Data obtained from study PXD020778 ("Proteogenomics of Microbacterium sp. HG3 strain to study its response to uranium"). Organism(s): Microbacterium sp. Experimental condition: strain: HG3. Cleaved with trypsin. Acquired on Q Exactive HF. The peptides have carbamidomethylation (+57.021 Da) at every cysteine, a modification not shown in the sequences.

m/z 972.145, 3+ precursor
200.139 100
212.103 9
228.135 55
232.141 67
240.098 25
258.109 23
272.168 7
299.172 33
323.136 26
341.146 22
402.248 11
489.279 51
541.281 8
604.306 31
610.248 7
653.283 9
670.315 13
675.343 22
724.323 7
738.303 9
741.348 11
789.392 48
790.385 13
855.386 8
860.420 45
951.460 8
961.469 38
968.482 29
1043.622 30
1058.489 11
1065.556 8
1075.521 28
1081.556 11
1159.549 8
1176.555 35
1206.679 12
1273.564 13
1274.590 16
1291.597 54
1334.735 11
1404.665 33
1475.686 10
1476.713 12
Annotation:
y2 +GR: 232.141
y4 +GI: 402.248
y5 +S: 489.279
y6 +D: 604.306
y7 +A: 675.343
y8 +N: 789.392
y9 +A: 860.420
y10 +T: 961.469
y11 +N: 1075.521
y12 +T: 1176.555
y13 +D: 1291.597
y14 +L: 1404.665
y15 +A: 1475.686
b2 +NI: 228.135
b3 +A: 299.172
b5 +NQ: 541.281
b6 +E: 670.315
b7 +A: 741.348
b8 +N: 855.386
b9 +L: 968.482
b10 +I: 1081.556
y11-NH3: 1058.489
y12-NH3: 1159.549
y13-H2O: 1273.564
b6-NH3: 653.283
b7-NH3: 724.323
b9-NH3: 951.460
a2: 200.139
QE-H2O internal: 240.098
QE internal: 258.109
Best candidate: NIANQEANLIEQTALDTNTANADSGIGR (prob. 0.99)
Modified residues: none
Monoisotopic mass: 2913.4064 Da
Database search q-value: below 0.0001
Observed mass: 2913.413 Da
Order not fixed by the main ion series: N1-I2, N4-Q5, E11-T13, G25-I26, G27-R28